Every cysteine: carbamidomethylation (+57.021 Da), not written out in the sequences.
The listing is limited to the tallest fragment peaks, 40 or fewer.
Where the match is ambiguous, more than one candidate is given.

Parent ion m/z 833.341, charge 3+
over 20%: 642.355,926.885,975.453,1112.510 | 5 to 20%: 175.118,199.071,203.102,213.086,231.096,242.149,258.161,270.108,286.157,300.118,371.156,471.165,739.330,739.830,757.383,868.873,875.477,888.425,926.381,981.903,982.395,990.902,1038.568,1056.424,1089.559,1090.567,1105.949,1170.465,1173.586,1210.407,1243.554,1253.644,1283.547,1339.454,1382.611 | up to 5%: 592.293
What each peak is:
175.118	y1
642.355	y5
757.383	y6
888.425	y7
975.453	y8
1112.510	y9
1243.554	y10
739.330	y12²⁺
868.873	y15²⁺
926.381	y16²⁺
990.902	y17²⁺
1105.949	y19²⁺
1170.465	y20²⁺
981.903	y17-H2O²⁺
982.395	y17-NH3²⁺
270.108	b3-H2O
371.156	b4-H2O
203.102	int. ET-CO
213.086	int. DP
231.096	int. ET
242.149	int. QL
471.165	int. HSMD
739.830	y12²⁺+i
926.885	y16²⁺+i
Proposed peptide: ASETEEN(deam)GSDSFMHSMDPQLER, 98%
Mods: deamidation on N7
Formula: C100H152N28O43S2
Bonds covered: 13 of 21
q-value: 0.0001
Precursor neutral mass: 2497.001 Da
Residues whose order the peaks leave open: A1-S2, T4-E5, G8-D10, S11-F12, P18-E21

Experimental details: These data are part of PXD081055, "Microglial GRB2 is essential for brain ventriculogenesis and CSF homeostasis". Taxonomy: Mus musculus. The sample: material: whole brain; genotype: microglia-specific Grb2 knockout (Cx3cr1-Cre Grb2 fl/fl); health: hydrocephalus. The protein sample was treated with trypsin for digestion. Which instrument and fragmentation? Q Exactive Plus and HCD.